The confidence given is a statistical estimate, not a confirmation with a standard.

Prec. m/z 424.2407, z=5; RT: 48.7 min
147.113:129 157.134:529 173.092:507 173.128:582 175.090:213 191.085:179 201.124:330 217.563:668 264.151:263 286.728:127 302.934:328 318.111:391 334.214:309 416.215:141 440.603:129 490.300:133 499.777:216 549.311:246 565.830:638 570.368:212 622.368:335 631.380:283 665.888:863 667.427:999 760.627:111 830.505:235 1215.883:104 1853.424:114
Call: AKSQGMALSLGDKINLSQKK
Certainty: probable, 90%
Elemental formula: C90H161N27O29S
Calculated mass: 2116.1674 Da
Error: -0.1 ppm
Cleavages seen: 7 of 19
Organism: Homo sapiens
Measured neutral mass: 2116.167 Da
Order not shown by the fragments: A1-G5, M6-L8, G11-K13, I14-L16, S17-K19
Ion assignments:
147.113 129 y1
157.134 529 unknown
173.092 507 unknown
173.128 582 unknown
175.090 213 unknown
191.085 179 unknown
201.124 330 unknown
217.563 668 unknown
264.151 263 unknown
286.728 127 unknown
302.934 328 unknown
318.111 391 unknown
334.214 309 unknown
416.215 141 unknown
440.603 129 unknown
490.300 133 y4
499.777 216 unknown
549.311 246 y15³⁺
565.830 638 y10²⁺
570.368 212 unknown
622.368 335 y11²⁺
631.380 283 unknown
665.888 863 y12²⁺
667.427 999 unknown
760.627 111 unknown
830.505 235 y7
1215.883 104 unknown
1853.424 114 unknown

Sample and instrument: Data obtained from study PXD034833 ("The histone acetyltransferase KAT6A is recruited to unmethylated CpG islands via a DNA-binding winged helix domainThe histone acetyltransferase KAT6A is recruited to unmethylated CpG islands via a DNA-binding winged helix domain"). Organism: Homo sapiens. Sample details: strain: HEK293; material: cells; extract: FLAG immunoprecipitation. Protein digestion was performed with trypsin. Fragmentation: HCD; instrument: Q Exactive HF.